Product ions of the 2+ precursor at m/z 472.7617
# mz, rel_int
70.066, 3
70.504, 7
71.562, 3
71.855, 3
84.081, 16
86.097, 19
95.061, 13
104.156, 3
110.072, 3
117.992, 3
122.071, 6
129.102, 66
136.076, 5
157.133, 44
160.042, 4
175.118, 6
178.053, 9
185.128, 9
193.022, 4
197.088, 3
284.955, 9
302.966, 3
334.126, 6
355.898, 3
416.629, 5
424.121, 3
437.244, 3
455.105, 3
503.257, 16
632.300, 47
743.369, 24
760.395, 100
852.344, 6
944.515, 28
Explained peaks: imm. K-NH3 at 84.081 | imm. L/I at 86.097 | a2 at 157.133 | y1 at 175.118 | b2 at 185.128 | y7^2+ at 437.244 | y4 at 503.257 | y5 at 632.300 | y6-NH3 at 743.369 | y6 at 760.395 | prec at 944.515
Ranked matches:
1) AIKEEAQR - secure, 99%
Modified residues: none
Molecular formula: C39H69N13O14
Cleavages seen: 5 of 7
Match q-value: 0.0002
Source protein: Candidate pectin or pectate lyase Polysaccharide lyase family 1 (Fjoh_4093, A5FCG8)
Location: 37-44
Protein's organism: Flavobacterium johnsoniae
Neutral mass: 943.509 Da

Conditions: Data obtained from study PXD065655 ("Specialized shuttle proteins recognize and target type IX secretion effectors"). The sample originates from Flavobacterium johnsoniae. Conditions of this sample: strain: CJ1827 (streptomycin-resistant derivative of ATCC 17061); material: cell lysate; medium: Casitone Yeast Extract (CYE); extract: anti-GFP co-immunoprecipitation after DSSO cross-linking. Protein cleavage by trypsin. These spectra were measured on Q Exactive Plus. These are deconvoluted peaks, so an ion of higher charge, the precursor included, can appear at its 1+ m/z.